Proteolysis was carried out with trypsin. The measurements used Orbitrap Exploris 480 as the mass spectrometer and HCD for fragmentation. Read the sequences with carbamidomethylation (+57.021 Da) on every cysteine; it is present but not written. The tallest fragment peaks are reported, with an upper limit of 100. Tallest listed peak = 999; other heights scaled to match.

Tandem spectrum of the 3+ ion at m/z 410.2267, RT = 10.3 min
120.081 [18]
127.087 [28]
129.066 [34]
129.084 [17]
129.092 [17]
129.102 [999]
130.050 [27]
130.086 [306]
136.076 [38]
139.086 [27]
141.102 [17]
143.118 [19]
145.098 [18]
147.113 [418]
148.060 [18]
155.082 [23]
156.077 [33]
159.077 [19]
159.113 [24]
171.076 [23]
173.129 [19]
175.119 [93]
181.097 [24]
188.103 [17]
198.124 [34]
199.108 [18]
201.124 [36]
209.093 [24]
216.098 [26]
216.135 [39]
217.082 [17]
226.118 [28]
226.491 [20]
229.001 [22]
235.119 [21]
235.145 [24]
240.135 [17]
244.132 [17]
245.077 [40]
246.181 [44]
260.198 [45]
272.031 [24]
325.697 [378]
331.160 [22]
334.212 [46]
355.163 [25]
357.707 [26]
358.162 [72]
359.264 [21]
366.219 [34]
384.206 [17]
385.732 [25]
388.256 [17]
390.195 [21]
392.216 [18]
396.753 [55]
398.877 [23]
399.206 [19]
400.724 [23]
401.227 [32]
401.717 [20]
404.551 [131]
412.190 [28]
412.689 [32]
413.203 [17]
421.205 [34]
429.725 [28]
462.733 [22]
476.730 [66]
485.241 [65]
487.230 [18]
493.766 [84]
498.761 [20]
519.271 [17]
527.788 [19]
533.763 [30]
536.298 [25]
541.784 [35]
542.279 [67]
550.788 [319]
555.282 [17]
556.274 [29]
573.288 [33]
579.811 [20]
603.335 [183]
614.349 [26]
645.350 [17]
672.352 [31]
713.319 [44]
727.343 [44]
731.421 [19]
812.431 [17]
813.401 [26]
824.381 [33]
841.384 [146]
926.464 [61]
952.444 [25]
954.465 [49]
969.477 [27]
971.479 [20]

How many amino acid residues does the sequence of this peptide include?
10 residues.

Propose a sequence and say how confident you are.
KNTDRPEQIK, 99%

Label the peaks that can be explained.
- 147.113: y1
- 260.198: y2
- 388.256: y3
- 614.349: y5
- 385.732: y6²⁺
- 493.766: y8²⁺
- 550.788: y9²⁺
- 421.205: b7²⁺
- 969.477: b8
- 485.241: b8²⁺
- 541.784: b9²⁺
- 129.102: y1-H2O
- 130.086: y1-NH3
- 542.279: y9-NH3²⁺
- 226.118: b2-NH3
- 824.381: b7-NH3
- 952.444: b8-NH3
- 476.730: b8-NH3²⁺
- 404.551: precursor-NH3³⁺
- 355.163: int. PEQ

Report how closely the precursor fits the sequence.
From the calculated m/z, 410.2263, an error of +0.9 ppm follows.

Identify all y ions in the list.
y1, y2, y3, y5, y6, y8 and y9.

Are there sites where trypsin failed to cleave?
1 skipped, after K1.